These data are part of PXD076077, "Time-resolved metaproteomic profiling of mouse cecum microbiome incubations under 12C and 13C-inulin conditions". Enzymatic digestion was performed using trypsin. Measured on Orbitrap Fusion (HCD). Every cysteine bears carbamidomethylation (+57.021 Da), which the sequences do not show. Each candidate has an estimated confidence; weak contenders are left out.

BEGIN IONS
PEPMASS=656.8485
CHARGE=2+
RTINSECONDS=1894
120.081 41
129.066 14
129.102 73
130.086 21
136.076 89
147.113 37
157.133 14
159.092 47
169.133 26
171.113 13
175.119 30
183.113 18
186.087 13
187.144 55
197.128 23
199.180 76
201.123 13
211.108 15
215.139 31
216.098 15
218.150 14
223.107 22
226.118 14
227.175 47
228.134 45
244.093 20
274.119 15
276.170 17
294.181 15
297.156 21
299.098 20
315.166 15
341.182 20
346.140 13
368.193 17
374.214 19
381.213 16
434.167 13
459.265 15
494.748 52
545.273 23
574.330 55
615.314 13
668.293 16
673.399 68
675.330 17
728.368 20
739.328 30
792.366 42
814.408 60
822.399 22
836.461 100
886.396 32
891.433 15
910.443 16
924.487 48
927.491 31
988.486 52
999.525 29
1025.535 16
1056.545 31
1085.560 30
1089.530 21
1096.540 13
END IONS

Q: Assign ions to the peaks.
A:
  129.102 y1-H2O
  130.086 y1-NH3
  136.076 Imm-Y
  147.113 y1
  201.123 y2-NH3
  211.108 b2-NH3
  218.150 y2
  228.134 b2
  297.156 b3-H2O
  315.166 b3
  368.193 b4-H2O
  381.213 y3
  615.314 y5
  814.408 y7
  927.491 y8
  1085.560 y10

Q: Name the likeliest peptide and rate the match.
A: LNSAIAQAYYAK
Reliability: 99%

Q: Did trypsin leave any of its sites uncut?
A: Count: 0.